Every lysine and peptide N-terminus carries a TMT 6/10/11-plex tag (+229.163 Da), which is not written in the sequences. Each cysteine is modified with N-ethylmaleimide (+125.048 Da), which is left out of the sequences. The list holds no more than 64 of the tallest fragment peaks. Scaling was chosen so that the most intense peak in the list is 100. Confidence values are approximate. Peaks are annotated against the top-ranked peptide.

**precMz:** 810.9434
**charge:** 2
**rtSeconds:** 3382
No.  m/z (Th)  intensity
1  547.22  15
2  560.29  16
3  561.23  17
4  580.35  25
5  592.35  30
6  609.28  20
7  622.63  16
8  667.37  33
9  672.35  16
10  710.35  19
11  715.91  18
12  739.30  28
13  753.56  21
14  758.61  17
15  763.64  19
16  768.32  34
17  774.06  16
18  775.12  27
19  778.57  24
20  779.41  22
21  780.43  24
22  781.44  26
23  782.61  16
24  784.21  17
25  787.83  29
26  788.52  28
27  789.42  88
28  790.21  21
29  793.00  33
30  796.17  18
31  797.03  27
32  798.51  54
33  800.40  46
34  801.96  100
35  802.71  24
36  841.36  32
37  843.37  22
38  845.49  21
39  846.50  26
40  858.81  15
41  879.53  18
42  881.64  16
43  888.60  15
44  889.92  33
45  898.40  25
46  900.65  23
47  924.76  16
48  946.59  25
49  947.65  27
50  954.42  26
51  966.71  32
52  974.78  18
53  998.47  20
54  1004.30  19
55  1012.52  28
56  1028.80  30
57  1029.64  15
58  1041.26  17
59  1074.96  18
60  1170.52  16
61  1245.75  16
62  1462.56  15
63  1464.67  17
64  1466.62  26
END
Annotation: 580.35 y(3), 609.28 b(3), 667.37 y(4), 710.35 b(4), 780.43 y(5), 801.96 p-H2O++, 841.36 b(5), 954.42 b(6), 1012.52 y(7), 1170.52 b(8)-H2O
Peptide call: SYETMLSFGK (0.99)
Modified residues: only the fixed ones
Chemical formula: C68[13C]8H119N13[15N]2O21S
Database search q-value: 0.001
Protein's organism: Mus musculus
Observed mass: 1619.872 Da

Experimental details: The sample was obtained from Mus musculus. Proteins were cut into peptides with trypsin. Mass spectrometer: LTQ Orbitrap Velos. Fragmentation method: CID. The fragment scans are low resolution (about ±0.5 m/z).